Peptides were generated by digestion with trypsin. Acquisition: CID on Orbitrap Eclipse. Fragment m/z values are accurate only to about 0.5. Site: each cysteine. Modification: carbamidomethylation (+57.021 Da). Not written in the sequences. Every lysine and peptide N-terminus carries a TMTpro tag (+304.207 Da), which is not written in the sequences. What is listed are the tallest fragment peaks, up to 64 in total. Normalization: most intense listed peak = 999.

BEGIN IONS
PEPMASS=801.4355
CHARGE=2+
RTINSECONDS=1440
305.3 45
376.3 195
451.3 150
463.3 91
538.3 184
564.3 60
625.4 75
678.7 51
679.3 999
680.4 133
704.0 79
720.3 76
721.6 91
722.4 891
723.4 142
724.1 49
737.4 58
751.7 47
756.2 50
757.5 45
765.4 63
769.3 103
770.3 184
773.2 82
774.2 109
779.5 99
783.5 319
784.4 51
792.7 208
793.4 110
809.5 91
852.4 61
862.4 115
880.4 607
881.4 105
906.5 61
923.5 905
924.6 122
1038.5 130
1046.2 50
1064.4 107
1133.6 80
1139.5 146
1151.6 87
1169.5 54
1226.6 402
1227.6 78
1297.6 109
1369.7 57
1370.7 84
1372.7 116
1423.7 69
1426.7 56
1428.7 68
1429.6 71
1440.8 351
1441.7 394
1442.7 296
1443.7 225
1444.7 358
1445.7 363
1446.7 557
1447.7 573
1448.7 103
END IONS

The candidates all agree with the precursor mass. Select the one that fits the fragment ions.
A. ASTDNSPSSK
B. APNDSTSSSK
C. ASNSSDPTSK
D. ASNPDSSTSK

Result: A, ASTDNSPSSK. Ion matches (b and y): 17 for A, 7 for B, 9 for C and 8 for D.

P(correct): 99%
Peak annotations: y1 451.3; y2 538.3; y3 625.4; y4 722.4; y5 809.5; y6 923.5; y7 1038.5; y8 1139.5; y9 1226.6; b1 376.3; b2 463.3; b3 564.3; b4 679.3; b5 793.4; b6 880.4; b8 1064.4; b9 1151.6; y6-NH3 906.5; b6-H2O 862.4; b9-H2O 1133.6; a5 765.4; a6 852.4; precursor-H2O^2+ 792.7; b4 13C 680.4; y4 13C 723.4; b6 13C 881.4; y6 13C 924.6; y9 13C 1227.6